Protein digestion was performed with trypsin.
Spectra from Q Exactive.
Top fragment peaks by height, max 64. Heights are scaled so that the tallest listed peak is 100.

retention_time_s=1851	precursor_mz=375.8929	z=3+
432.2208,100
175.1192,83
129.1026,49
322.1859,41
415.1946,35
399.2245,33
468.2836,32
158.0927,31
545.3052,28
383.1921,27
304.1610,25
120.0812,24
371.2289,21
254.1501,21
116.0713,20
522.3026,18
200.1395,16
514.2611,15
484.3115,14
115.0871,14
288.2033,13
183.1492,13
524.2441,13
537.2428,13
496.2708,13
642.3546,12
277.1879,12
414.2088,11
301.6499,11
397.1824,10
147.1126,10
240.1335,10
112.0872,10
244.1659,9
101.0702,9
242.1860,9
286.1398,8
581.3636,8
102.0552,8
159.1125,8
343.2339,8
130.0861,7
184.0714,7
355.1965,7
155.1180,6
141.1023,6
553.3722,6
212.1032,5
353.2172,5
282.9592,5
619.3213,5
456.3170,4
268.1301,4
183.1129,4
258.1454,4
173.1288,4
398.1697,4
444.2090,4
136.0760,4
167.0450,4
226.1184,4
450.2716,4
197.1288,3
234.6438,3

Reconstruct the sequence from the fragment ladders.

In neutral form, the 3+ precursor at m/z 375.8929 has a mass of 1124.657 Da.

The y series is read from the C-terminus and starts from water plus a proton (19.018):
y1 175.1192: +156.1014 = R
y2 304.1610: +129.0418 = E
y3 432.2208: +128.0598 = Q
y4 545.3052: +113.0844 = L/I
y5 642.3546: +97.0494 = P
The last y ion falls 483.31 short of MH+, which corresponds to a gap (residues unknown)

b series, N-terminal end first, starting from the mass of a proton (1.007):
b2 242.1860: +241.1787 = possibly K + L/I (order not shown)
b3 371.2289: +129.0429 = E
b4 484.3115: +113.0826 = L/I
b5 581.3636: +97.0521 = P

From these steps alone: <241.1787>ELPLQER. L is written for L/I.

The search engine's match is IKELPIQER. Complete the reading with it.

IK accounts for the 241.1787 gap (calc. 241.179).
Total: 1124.655 Da calculated, 1124.657 Da from the precursor.

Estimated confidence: confident
Peak assignments:
y1: 175.1192
y2: 304.1610
y3: 432.2208
y4: 545.3052
y5: 642.3546
b2: 242.1860
b3: 371.2289
b4: 484.3115
b5: 581.3636
y1-NH3: 158.0927
y3-H2O: 414.2088
y3-NH3: 415.1946
b3-H2O: 353.2172
a3: 343.2339
a4: 456.3170
a5: 553.3722
int. KE-H2O: 240.1335
int. KE: 258.1454
int. KELP: 468.2836
imm(Q): 101.0702
imm(E): 102.0552
imm(R-NH3): 112.0872